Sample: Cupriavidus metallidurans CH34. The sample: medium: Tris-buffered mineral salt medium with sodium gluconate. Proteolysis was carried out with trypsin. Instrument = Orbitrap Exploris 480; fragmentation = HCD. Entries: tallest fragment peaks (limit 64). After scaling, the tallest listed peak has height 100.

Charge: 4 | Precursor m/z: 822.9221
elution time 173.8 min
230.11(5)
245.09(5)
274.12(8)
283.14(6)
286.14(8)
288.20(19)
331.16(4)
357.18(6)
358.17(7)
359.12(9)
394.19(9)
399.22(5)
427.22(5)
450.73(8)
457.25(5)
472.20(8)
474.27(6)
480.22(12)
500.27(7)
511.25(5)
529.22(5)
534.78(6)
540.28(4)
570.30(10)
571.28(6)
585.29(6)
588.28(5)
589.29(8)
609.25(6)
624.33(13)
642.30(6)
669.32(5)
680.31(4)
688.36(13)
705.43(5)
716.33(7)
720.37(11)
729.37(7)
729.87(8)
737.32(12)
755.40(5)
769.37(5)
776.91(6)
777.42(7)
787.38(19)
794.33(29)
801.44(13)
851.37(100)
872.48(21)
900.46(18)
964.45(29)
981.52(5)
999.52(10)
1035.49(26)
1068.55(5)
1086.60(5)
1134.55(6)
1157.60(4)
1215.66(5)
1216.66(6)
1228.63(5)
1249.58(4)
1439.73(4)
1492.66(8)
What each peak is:
480.22 y4
680.31 y6 +AE
737.32 y7 +G
794.33 y8 +G
851.37 y9 +G
964.45 y10 +I
1035.49 y11 +A
1134.55 y12 +V
1249.58 y13 +D
1492.66 y16 +GDA
274.12 b2 +LC[+57.0215]
588.28 b6
716.33 b7 +Q
787.38 b8 +A
900.46 b9 +I
999.52 b10 +V
1157.60 b12 +SA
1228.63 b13 +A
769.37 b8-H2O
981.52 b10-H2O
1068.55 b11-H2O
1439.73 b15-H2O
230.11 int. QT
286.14 int. LGD
357.18 int. LGDA
359.12 int. GDAD
399.22 int. LLGD
Assignment: LC[+57.0215]GSGLQAIVSAAQTILLGDADVAIGGGAESMSR
Confidence in the match: confident
Chemical formula: C137H234N40O49S2 | Error: +3.1 ppm | Intensity explained: 56% | Protein match: Acetyl-CoA acetyltransferase (bktB, Q1LNN1) | Residues: 89-122 | Taxon: Cupriavidus metallidurans | Precursor neutral mass: 3287.659 Da
Probable second peptide in the scan: AVPDALNIPM[+15.9949]LVETLAIVDADLR [z=3] - y2 288.20, y4 474.27, y5 589.29, y6 688.36, y7 801.44, y8 872.48, y11 1215.66